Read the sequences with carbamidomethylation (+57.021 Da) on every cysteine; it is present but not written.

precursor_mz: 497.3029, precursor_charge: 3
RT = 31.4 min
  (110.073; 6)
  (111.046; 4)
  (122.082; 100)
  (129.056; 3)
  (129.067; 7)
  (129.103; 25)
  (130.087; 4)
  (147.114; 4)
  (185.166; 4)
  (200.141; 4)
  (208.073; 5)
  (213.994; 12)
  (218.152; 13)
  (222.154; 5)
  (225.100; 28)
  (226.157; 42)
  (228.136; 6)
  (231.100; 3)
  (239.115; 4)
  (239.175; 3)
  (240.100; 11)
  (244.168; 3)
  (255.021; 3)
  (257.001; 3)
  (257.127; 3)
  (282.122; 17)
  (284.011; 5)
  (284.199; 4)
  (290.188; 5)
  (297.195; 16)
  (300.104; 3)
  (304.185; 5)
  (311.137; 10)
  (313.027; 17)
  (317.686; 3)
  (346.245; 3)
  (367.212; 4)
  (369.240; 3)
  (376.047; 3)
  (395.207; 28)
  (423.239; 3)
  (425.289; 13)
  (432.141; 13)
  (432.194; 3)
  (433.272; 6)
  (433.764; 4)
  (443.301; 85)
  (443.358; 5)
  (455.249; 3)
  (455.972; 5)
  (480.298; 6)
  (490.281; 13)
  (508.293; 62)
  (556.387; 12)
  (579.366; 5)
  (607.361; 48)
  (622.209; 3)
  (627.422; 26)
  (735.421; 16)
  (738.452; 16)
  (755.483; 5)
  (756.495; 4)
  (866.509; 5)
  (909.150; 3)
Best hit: SHGLLVQQALPKAK
Match probability: 99%
Alternative assignments: none
Elemental formula: C67H116N20O18 | Calculated mass: 1488.8776 Da | Precursor error: +6.2 ppm | Intensity explained: 67% | Bonds covered: 12 of 13 | Taxon: Homo sapiens
Annotated peaks: y(1) 147.114, y(2) 218.152, y(3) 346.245, y(4) 443.301, y(4)(2+) 222.154, y(5) 556.387, y(6) 627.422, y(7) 755.483, b(2) 225.100, b(3) 282.122, b(4) 395.207, b(5) 508.293, b(6) 607.361, b(6)(2+) 304.185, b(7) 735.421, y(1)-H2O 129.103, y(1)-NH3 130.087, y(2)-H2O 200.141, y(4)-H2O 425.289, y(7)-NH3 738.452, y(8)-NH3 866.509, y(8)-NH3(2+) 433.764, b(5)-H2O 490.281, b(8)-H2O(2+) 423.239, a(4) 367.212, a(5) 480.298, a(6) 579.366, internal PK 226.157, internal VQ 228.136, internal QQ 257.127, internal GLL 284.199, internal PKA 297.195, imm(H) 110.073

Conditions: Species: Homo sapiens. For digestion, trypsin was used. Ions fragmented via HCD.